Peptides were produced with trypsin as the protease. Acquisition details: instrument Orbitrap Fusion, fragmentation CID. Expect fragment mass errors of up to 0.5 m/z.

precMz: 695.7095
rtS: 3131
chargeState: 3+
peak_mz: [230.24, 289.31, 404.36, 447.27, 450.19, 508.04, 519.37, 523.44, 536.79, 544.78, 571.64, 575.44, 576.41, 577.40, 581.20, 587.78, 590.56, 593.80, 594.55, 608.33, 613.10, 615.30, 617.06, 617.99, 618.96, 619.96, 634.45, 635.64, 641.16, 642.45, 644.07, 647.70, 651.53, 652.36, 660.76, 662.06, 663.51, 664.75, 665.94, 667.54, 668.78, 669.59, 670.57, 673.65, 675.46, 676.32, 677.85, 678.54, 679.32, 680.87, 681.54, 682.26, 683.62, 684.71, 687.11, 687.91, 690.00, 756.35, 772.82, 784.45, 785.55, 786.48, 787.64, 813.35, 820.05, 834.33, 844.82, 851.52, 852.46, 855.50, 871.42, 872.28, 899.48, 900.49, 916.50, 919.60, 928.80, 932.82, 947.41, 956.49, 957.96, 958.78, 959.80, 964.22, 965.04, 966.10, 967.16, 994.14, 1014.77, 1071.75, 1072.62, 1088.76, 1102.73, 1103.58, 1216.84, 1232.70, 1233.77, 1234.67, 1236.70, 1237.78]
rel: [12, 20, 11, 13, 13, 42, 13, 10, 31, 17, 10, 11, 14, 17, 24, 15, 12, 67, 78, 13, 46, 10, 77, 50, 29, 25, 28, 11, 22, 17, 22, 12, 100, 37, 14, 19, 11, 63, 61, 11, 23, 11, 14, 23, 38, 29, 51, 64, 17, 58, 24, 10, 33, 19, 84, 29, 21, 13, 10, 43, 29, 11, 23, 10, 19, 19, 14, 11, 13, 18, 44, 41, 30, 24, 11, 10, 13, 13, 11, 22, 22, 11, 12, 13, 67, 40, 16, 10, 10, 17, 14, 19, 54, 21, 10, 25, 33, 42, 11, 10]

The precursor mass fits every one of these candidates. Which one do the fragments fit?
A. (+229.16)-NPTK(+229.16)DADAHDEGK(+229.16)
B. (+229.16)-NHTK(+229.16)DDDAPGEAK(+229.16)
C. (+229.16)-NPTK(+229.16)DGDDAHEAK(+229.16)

Pick C, (+229.16)-NPTK(+229.16)DGDDAHEAK(+229.16).

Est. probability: 0.99
What each peak is: 447.27 is y_2+, 450.19 is y_6++ or b_4++, 508.04 is y_7++ or b_5++, 576.41 is y_3+, 593.80 is y_9++ or b_7++, 651.53 is b_8++, 687.11 is b_9++, 690.00 is p-H2O+++, 784.45 is y_5+, 820.05 is b_11++, 855.50 is b_12++, 871.42 is y_12++, 899.48 is y_6+ or b_4+, 1071.75 is b_6+ or y_8+